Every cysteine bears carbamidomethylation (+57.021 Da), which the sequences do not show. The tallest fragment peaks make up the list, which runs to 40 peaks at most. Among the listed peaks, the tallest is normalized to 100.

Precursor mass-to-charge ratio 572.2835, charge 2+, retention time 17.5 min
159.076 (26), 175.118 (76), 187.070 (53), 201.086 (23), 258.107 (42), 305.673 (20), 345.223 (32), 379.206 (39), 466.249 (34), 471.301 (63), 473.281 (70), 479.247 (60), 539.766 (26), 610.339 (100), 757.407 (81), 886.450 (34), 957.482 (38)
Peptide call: GEAEFHQAVR 99%
Molecular formula: C49H74N16O16; Precursor error: +4.9 ppm; Cleavages seen: 7 of 9
Fragment assignments: 610.339 (y5), 757.407 (y6), 175.118 (y1), 473.281 (y4), 479.247 (y8++), 187.070 (b2), 258.107 (b3), 379.206 (y6++), 957.482 (y8), 886.450 (y7), 345.223 (y3), 159.076 (a2), 201.086 (EA internal), 305.673 (y5++)

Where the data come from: The sample: organism: Homo sapiens; material: dental calculus (archaeological); extract: SP3 protein extraction, trypsin digest. Peptides were produced with trypsin as the protease. Spectra from Q Exactive.